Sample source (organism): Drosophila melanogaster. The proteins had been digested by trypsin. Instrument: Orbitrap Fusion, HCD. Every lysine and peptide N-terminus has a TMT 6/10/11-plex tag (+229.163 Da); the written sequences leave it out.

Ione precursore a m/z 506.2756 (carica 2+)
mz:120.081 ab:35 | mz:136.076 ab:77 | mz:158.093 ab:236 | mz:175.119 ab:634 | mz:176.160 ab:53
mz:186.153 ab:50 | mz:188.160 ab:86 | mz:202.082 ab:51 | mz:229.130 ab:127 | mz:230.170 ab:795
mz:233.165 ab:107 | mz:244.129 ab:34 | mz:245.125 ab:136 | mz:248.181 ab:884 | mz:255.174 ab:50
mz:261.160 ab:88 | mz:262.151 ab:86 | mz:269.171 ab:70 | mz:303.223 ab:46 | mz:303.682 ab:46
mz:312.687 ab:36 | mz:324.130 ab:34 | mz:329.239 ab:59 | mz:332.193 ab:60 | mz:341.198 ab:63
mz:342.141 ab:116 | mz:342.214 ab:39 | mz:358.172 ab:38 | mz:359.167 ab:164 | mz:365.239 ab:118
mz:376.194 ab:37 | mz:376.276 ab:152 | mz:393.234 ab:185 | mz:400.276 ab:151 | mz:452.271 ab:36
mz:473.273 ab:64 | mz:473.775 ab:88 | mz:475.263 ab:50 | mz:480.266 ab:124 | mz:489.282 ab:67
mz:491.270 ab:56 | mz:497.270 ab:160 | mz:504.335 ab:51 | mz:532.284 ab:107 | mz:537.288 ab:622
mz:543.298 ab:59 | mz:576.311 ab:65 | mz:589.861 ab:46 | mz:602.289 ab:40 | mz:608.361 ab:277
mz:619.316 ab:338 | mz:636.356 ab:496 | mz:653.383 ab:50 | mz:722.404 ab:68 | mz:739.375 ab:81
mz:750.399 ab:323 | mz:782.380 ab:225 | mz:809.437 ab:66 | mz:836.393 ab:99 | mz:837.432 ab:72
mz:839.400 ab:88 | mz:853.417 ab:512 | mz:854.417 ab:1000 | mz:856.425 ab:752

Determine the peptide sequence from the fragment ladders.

The precursor ion (m/z 506.2756, charge 2+) has a neutral mass of 1010.537 Da.

y ladder, read from the C-terminal end, beginning with water plus a proton (19.018):
y1 175.119: +156.101 = R
y2 262.151: +87.032 = S
y3 376.194: +114.043 = N
y4 475.263: +99.069 = V
y5 532.284: +57.021 = G
y6 619.316: +87.032 = S
Delta mass, final y ion to intact peptide (MH+): 392.23 = Y with the terminal +229.16

b series, read from the N-terminus, starting from a proton (1.007):
b1 393.234: +392.227 = Y with the terminal +229.16
b2 480.266: +87.032 = S
b3 537.288: +57.022 = G
b4 636.356: +99.068 = V
b5 750.399: +114.043 = N
b6 837.432: +87.033 = S
Beyond the last b ion, up to the whole peptide (MH+, less water): 156.10 = R

YSGVNSR, calculated mass 1010.535 Da, is the peptide that was matched.

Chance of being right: 99%
Annotated peaks:
136.08 → imm. Y
158.09 → y1-17
175.12 → y1
229.13 → y4-18^2
230.17 → intact tag
244.13 → int(SGV)
245.13 → y2-17
262.15 → y2
358.17 → int(SGVN)
359.17 → y3-17
365.24 → a1
376.19 → y3
393.23 → b1
452.27 → a2
475.26 → y4
480.27 → b2
497.27 → p-18^2
532.28 → y5
537.29 → b3
602.29 → y6-17
608.36 → a4
619.32 → y6
636.36 → b4
722.40 → a5
750.40 → b5
809.44 → a6
837.43 → b6